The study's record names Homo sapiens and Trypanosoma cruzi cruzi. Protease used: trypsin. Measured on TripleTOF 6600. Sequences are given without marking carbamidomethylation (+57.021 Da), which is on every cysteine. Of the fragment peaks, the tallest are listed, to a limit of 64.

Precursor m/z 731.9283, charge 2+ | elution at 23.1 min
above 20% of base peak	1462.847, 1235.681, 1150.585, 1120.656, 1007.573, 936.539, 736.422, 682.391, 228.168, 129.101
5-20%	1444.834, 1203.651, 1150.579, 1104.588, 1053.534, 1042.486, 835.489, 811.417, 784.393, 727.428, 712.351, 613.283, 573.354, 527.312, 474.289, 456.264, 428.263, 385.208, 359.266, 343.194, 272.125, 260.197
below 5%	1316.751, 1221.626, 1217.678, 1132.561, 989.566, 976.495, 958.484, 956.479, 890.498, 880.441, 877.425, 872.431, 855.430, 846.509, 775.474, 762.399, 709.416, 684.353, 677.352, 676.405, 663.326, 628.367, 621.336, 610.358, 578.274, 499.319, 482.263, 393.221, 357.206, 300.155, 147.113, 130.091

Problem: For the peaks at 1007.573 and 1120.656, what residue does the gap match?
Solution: Peak-to-peak difference 113.083; matches leucine or isoleucine (L/I), residue mass 113.084.

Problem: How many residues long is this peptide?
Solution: Length: 13 residues.

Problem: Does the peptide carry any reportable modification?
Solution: No, none to report.

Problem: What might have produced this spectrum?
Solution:
1. VKDLATVYVDVLK: secure

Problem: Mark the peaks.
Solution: 129.10 (y(1)-H2O) | 147.11 (y(1)) | 228.17 (b(2)) | 260.20 (y(2)) | 300.16 (DLA internal) | 343.19 (b(3)) | 359.27 (y(3)) | 474.29 (y(4)) | 499.32 (a(5)) | 527.31 (b(5)) | 573.35 (y(5)) | 610.36 (b(6)-H2O) | 628.37 (b(6)) | 682.39 (y(12)^2) | 709.42 (b(7)-H2O) | 727.43 (b(7)) | 736.42 (y(6)) | 835.49 (y(7)) | 890.50 (b(8)) | 936.54 (y(8)) | 989.57 (b(9)) | 1007.57 (y(9)) | 1104.59 (b(10)) | 1120.66 (y(10)) | 1203.65 (b(11)) | 1217.68 (y(11)-H2O) | 1235.68 (y(11)) | 1316.75 (b(12)) | 1462.85 (prec)

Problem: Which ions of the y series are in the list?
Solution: y1, y2, y3, y4, y5, y6, y7, y8, y9, y10, y11 and y12.

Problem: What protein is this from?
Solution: Apolipoprotein A-I (APOA1, P02647, Homo sapiens), residues 35 to 47.

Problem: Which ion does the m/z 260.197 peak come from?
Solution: The m/z 260.197 peak is y(2), meaning the last 2 residues (LK), charge 1+.